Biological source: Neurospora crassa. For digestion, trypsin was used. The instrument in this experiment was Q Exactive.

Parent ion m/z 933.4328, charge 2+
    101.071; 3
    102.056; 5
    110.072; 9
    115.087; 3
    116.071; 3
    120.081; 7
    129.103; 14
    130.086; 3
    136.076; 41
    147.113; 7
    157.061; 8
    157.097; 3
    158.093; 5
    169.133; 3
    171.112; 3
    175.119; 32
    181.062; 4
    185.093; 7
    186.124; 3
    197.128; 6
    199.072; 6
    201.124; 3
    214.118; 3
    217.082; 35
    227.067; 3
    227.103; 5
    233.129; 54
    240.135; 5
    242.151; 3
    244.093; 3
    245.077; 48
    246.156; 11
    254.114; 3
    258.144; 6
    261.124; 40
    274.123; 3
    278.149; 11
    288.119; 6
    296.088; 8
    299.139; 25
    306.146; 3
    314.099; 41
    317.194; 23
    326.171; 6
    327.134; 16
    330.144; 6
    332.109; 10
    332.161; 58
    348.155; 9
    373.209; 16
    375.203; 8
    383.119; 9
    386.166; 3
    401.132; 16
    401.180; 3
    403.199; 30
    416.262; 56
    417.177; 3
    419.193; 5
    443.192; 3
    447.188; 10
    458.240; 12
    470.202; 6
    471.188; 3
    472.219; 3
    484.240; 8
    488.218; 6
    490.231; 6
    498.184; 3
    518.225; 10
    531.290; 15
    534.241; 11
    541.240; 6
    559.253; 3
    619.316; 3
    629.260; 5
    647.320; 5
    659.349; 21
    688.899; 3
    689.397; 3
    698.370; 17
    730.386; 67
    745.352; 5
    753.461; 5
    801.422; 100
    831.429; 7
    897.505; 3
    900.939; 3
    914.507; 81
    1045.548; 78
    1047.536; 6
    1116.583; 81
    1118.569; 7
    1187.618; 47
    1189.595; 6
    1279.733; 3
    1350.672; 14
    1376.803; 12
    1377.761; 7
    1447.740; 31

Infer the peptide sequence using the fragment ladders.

The precursor at m/z 933.4328, charge 2+, has a neutral mass of 1864.851 Da.

From a start of water plus a proton (19.018), the y ions read from the C-terminal end:
y1 175.119: +156.101 = R
y2 246.156: +71.037 = A
y3 317.194: +71.038 = A
y4 416.262: +99.068 = V
y5 531.290: +115.028 = D
y6 659.349: +128.059 = Q
y7 730.386: +71.037 = A
y8 801.422: +71.036 = A
y9 914.507: +113.085 = L/I
y10 1045.548: +131.041 = M
y11 1116.583: +71.035 = A
y12 1187.618: +71.035 = A
y14 1447.740: +260.122 = maybe L/I + M(+15.99), or P + Y; order not shown
Interval from the last y ion to the full peptide (MH+): 418.12 = an unread stretch

b ladder as read from the N-terminus, with a proton (1.007) as the base:
b2 245.077: +244.070 = maybe D + E, or M(+15.99) + P; order not shown
b3 332.109: +87.032 = S

From b 332.109, y 1447.740 and the neutral mass: 87.02 = S

Partial sequence: {244.070}SS{260.122}AAMLAAQDVAAR. Any L could be I.

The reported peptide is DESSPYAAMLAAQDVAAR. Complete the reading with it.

The gap of 244.070 is DE, calculated 244.070.
The gap of 260.122 is PY, calculated 260.116.
The peptide's calculated mass is 1864.863 Da.

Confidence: high, 90%
Fragment ions: 801.422: y8 | 914.507: y9 | 1116.583: y11 | 1045.548: y10 | 730.386: y7 | 332.161: int PYA | 416.262: y4 | 233.129: int PY-28 | 245.077: b2 | 1187.618: y12 | 136.076: immonium Y | 314.099: b3-18 | 261.124: int PY | 217.082: a2 | 175.119: y1 | 1447.740: y14 | 403.199: int PYAA | 317.194: y3 | 659.349: y6 | 401.132: b4-18 | 531.290: y5 | 534.241: int PYAAM | 246.156: y2 | 332.109: b3 | 348.155: int SPY | 185.093: int SP | 330.144: int SPY-18 | 419.193: int SPYA | 102.056: immonium E | 647.320: int PYAAML | 158.093: y1-17 | 306.146: int YAA | 386.166: int AAQD | 498.184: b5-18 | 242.151: int VAA | 171.112: int VA | 274.123: int AAM | 101.071: immonium Q | 157.097: int SP-28 | 244.093: int QD | 227.067: b2-18